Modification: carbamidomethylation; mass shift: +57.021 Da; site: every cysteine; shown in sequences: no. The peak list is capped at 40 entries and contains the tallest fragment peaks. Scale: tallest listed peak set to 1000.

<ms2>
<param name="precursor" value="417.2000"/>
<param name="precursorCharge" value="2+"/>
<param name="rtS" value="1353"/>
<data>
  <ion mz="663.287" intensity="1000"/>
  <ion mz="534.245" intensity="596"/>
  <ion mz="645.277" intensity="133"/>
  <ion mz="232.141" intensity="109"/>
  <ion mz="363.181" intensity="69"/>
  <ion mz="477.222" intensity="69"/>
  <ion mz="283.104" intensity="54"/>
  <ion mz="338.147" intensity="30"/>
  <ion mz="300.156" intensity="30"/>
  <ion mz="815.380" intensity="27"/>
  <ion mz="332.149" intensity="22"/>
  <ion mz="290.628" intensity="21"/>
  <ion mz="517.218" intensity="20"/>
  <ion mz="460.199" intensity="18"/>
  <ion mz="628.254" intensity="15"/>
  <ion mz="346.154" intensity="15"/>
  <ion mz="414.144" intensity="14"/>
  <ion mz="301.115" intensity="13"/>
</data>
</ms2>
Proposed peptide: GLEGNMGR [confident]
Chemical formula: C32H56N12O12S; Monoisotopic mass: 832.3861 Da; Cleavages seen: 5 of 7; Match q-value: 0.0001; Neutral mass: 832.385 Da; Residues whose order the peaks leave open: G1-L2, G7-R8
Marked peaks:
232.14  y2+
363.18  y3+
477.22  y4+
534.25  y5+
663.29  y6+
332.15  y6++
300.16  b3+
346.15  y3-NH3+
460.20  y4-NH3+
517.22  y5-NH3+
645.28  y6-H2O+
283.10  internal EGN-H2O
301.12  internal EGN

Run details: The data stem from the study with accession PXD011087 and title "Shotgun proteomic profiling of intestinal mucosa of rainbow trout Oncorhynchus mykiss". The sample analysed here came from Oncorhynchus mykiss. Sample details: material: posterior intestinal mucosa; treatment: mock exposure (sterile tryptic soya broth); time: 3 days post exposure; extract: FASP tryptic digest. enzyme=trypsin. For these measurements the instrument was TripleTOF 5600.